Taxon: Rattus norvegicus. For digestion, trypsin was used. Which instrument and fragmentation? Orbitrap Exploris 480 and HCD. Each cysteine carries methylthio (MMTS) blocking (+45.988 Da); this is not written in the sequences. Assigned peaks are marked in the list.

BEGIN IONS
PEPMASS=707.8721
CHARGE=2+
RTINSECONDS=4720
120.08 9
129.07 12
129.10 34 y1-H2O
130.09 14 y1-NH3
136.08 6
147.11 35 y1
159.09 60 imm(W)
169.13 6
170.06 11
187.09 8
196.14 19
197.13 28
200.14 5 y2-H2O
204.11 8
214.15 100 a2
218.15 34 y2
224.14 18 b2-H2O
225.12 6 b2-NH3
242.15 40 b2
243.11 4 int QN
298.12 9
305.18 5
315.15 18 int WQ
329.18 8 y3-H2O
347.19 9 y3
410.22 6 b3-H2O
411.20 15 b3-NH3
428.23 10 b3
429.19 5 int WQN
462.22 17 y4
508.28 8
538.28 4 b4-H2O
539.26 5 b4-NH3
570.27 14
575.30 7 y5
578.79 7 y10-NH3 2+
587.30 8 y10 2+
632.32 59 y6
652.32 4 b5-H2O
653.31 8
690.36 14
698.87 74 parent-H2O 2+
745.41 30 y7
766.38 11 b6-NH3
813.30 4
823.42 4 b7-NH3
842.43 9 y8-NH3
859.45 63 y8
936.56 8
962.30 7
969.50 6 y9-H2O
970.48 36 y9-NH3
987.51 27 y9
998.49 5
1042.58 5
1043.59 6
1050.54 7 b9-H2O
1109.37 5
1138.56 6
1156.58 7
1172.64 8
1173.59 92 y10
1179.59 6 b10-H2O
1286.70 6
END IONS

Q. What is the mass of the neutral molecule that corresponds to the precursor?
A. 1413.730 Da. Working: subtract the proton mass 1.00728 from the m/z, then multiply by 2.

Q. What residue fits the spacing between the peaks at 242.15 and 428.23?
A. Observed difference: 186.08. Matching residue: tryptophan (W). Residue mass: 186.08.

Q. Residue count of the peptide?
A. The peptide is 12 residues long.

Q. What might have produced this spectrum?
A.
#1 QIWQNLGLDEAK (0.99)

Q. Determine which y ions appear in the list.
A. y1, y2, y3, y4, y5, y6, y7, y8, y9 and y10.

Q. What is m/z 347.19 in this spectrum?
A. The identity of the m/z 347.19 peak is y3: the last 3 residues (EAK), charge 1+.